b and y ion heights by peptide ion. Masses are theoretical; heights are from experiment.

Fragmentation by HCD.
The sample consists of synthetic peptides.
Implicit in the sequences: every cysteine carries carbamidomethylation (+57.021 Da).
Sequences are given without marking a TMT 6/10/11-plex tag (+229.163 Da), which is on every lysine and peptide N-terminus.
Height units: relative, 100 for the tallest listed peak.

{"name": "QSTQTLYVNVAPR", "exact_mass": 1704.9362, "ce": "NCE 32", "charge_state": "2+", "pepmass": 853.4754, "mz": [175.12, 272.17, 343.21, 358.23, 445.26, 546.31, 556.32, 655.39, 674.37, 775.41, 818.45, 888.50, 931.54, 1032.58, 1051.56, 1150.63, 1160.64, 1261.69, 1264.67, 1348.72], "intensity": [28, 40, 28, 100, 49, 20, 16, 15, 29, 36, 22, 48, 14, 11, 36, 16, 9, 8, 10, 29], "ann": ["y1", "y2", "y3", "b1", "b2", "b3", "y5", "y6", "b4", "b5", "y7", "b6", "y8", "y9", "b7", "b8", "y10", "y11", "b9", "y12"]}

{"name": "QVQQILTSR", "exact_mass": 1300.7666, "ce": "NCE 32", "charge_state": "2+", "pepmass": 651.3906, "mz": [175.12, 262.15, 358.23, 363.20, 457.30, 476.28, 585.36, 589.37, 713.41, 717.43, 826.50, 845.48, 939.58, 944.55, 1040.63], "intensity": [53, 8, 72, 14, 43, 16, 46, 14, 100, 16, 85, 56, 47, 87, 19], "ann": ["y1", "y2", "b1", "y3", "b2", "y4", "b3", "y5", "b4", "y6", "b5", "y7", "b6", "y8", "b7"]}

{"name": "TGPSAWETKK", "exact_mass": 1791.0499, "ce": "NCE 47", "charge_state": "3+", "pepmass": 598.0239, "mz": [331.22, 367.27, 376.28, 388.24, 417.79, 482.32, 572.32, 575.36, 610.87, 643.36, 654.39, 702.92, 731.43, 733.53, 829.44, 834.58, 958.48, 963.62, 1059.53, 1149.70], "intensity": [70, 5, 100, 59, 16, 7, 43, 9, 7, 47, 5, 5, 10, 9, 16, 14, 17, 12, 6, 9], "ann": ["b1", "y2^2+", "y1", "b2", "y3^2+", "y4^2+", "b4", "y5^2+", "y6^2+", "b5", "y7^2+", "y8^2+", "y9^2+", "y2", "b6", "y3", "b7", "y4", "b8", "y5"]}

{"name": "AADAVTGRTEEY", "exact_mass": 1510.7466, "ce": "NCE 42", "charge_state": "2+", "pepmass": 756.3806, "mz": [182.08, 301.21, 311.12, 372.24, 486.28, 487.27, 558.31, 601.32, 657.38, 665.84, 697.32, 754.34, 758.42, 815.45, 855.38, 1025.49, 1140.52, 1211.55], "intensity": [11, 33, 2, 15, 9, 100, 83, 6, 55, 5, 3, 7, 15, 10, 8, 45, 6, 6], "ann": ["y1", "b1", "y2", "b2", "b8^2+", "b3", "b4", "b10^2+", "b5", "b11^2+", "y5", "y6", "b6", "b7", "y7", "y9", "y10", "y11"]}

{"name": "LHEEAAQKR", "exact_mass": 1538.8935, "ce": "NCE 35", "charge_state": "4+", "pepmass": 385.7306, "mz": [175.12, 240.66, 266.69, 305.18, 330.72, 343.25, 366.24, 369.70, 399.89, 401.76, 405.22, 466.28, 480.31, 530.80, 609.36], "intensity": [74, 34, 3, 16, 8, 100, 19, 18, 5, 52, 14, 50, 53, 41, 5], "ann": ["y1", "b2^2+", "y2^2+", "b3^2+", "y3^2+", "b1", "y4^2+", "b4^2+", "y8^3+", "y5^2+", "b5^2+", "y6^2+", "b2", "y7^2+", "b3"]}

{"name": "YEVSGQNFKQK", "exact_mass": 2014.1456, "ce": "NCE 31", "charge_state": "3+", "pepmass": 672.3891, "mz": [376.28, 393.23, 431.30, 504.33, 504.83, 522.28, 561.86, 621.34, 625.88, 654.40, 697.91, 708.38, 747.45, 756.42, 765.40, 811.97, 820.45, 861.59, 1007.50, 1122.70, 1154.57, 1394.82], "intensity": [52, 36, 17, 43, 37, 66, 25, 39, 10, 23, 72, 27, 86, 50, 11, 100, 42, 19, 25, 8, 7, 5], "ann": ["y1", "b1", "y3^2+", "y2", "y4^2+", "b2", "y5^2+", "b3", "y6^2+", "y7^2+", "y8^2+", "b4", "y9^2+", "b9^2+", "b5", "y10^2+", "b10^2+", "y3", "b7", "y5", "b8", "y8"]}